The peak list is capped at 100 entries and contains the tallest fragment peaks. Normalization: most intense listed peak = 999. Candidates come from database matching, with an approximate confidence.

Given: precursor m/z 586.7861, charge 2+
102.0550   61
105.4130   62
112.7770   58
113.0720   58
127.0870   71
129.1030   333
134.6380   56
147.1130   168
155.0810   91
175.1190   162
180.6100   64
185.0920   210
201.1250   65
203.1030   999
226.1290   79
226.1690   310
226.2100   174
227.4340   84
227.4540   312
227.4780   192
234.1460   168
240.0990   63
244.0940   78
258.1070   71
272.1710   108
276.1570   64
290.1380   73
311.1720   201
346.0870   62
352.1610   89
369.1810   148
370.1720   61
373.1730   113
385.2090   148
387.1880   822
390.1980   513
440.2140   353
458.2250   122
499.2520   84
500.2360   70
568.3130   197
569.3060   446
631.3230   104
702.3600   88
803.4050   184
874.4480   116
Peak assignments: 127.0870 [a2] | 155.0810 [b2] | 175.1190 [y1] | 272.1710 [y2] | 352.1610 [b5-H2O] | 369.1810 [y3-NH3] | 370.1720 [b5] | 631.3230 [y6] | 702.3600 [y7] | 803.4050 [y8] | 874.4480 [y9]
Candidate: GPGSATASASNPR (90%)
PTMs: none
Chemical formula: C46H77N17O19
Calculated mass: 1171.5582 Da
Matched intensity: 15%
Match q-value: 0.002
Neutral mass: 1171.558 Da
Stretches of unproven order: G1-P2, G3-S4, S8-N11

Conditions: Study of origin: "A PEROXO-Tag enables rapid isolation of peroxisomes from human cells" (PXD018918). The analysed material came from Homo sapiens. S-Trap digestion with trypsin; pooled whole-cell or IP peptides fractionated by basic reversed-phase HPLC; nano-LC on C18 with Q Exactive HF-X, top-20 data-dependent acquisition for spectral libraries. Sample details: strain: HEK293T; material: whole-cell lysate; extract: none (whole-cell digest); pool: Control-PEROXO and HA-PEROXO cells combined, high pH fractionated. The proteins were cleaved with trypsin. Tandem mass spectra were obtained on Q Exactive HF-X.